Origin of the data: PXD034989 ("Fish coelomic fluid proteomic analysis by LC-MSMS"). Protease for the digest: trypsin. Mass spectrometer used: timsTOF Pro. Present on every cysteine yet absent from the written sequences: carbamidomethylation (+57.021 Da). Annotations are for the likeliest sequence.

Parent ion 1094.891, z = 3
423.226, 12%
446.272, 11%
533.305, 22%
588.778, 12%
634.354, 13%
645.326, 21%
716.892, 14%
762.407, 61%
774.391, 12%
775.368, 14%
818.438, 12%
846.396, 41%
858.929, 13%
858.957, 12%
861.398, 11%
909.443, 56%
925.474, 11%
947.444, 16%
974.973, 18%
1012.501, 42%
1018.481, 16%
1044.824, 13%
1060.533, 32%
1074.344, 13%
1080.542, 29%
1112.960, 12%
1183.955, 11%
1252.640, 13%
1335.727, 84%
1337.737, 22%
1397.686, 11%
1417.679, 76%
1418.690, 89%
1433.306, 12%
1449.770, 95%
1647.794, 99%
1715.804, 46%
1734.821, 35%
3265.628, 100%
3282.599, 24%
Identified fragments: 446.272 = y4 | 533.305 = y5 | 634.354 = y6 | 762.407 = y7 | 925.474 = y8 | 1012.501 = y9 | 1335.727 = y12 | 1449.770 = y13 | 818.438 = y15^2 | 846.396 = b8 | 947.444 = b9 | 1060.533 = b10 | 1417.679 = b13 | 1647.794 = b15 | 1734.821 = b16 | 858.957 = y16-H2O^2 | 1418.690 = b13 isotope
Peptide matches: {"AVTGPQEYTLDLEMVSVNPLLSYQTSSALR": "90%"}
Modified residues: none
Calculated mass: 3281.6490 Da
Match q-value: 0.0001